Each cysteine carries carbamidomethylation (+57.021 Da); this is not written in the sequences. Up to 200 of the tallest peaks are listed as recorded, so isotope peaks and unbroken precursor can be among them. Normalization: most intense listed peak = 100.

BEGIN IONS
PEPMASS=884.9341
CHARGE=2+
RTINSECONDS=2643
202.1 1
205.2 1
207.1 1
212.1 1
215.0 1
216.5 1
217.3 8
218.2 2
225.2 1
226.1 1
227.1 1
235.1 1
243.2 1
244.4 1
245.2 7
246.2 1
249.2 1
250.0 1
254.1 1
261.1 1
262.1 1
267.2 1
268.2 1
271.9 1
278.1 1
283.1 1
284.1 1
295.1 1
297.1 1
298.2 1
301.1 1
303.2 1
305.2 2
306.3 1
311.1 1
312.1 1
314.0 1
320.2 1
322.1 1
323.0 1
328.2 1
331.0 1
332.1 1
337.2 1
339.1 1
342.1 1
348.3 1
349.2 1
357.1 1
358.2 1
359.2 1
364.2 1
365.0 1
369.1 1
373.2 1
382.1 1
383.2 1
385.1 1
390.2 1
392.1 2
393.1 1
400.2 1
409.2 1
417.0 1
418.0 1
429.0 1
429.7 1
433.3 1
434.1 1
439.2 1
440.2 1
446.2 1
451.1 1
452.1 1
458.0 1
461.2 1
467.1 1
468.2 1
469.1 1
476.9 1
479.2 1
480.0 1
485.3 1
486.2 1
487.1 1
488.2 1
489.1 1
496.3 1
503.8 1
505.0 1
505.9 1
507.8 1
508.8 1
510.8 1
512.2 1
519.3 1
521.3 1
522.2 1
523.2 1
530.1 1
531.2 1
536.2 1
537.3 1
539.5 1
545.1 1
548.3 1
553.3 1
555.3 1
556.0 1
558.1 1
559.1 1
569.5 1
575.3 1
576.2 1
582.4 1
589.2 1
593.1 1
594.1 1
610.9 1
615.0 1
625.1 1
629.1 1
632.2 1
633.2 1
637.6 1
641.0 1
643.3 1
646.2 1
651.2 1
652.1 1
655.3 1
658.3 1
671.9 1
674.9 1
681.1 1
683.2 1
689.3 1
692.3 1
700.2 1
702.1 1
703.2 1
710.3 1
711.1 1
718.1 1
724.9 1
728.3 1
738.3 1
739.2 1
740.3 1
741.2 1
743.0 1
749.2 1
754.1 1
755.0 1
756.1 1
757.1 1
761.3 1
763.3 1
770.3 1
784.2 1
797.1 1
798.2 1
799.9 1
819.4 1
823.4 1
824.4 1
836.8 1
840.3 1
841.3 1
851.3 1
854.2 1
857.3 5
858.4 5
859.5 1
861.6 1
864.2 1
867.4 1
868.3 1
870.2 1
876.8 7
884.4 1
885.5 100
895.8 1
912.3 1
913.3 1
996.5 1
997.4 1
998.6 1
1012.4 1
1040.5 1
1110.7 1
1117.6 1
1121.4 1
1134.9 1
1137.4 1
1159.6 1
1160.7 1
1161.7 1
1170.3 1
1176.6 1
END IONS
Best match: PFFSNYRPQFYFR
Est. probability: 99%
Molecular formula: C88H113N21O19
Mass error: +0.8 ppm
Explained intensity: 18%
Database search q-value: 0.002
Source protein: Elongation factor Tu (tuf, P33166)
Organism: Bacillus subtilis
Observed mass: 1767.854 Da
Termini: one end was not made by the enzyme
Assigned peaks: 322.1 (y2), 485.3 (y3), 857.3 (y6), 836.8 (y12++), 245.2 (b2), 392.1 (b3), 479.2 (b4), 912.3 (b7), 305.2 (y2-NH3), 840.3 (y6-NH3), 996.5 (y7-NH3), 576.2 (b5-NH3), 217.3 (a2), 876.8 (prec-NH3++), 393.1 (b3 isotope), 486.2 (y3 isotope)

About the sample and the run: Source organism: Bacillus subtilis subsp. subtilis NCIB 3610 = ATCC 6051 = DSM 10. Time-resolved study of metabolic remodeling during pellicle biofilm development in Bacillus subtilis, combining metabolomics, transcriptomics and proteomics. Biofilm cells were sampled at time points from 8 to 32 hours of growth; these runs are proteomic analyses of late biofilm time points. Recorded for this sample: strain: NCIB 3610; material: pellicle biofilm cells; time: 28 h. Enzyme: trypsin. Method used for fragmentation: HCD. Fragment masses are of low resolution, good to about 0.5 m/z.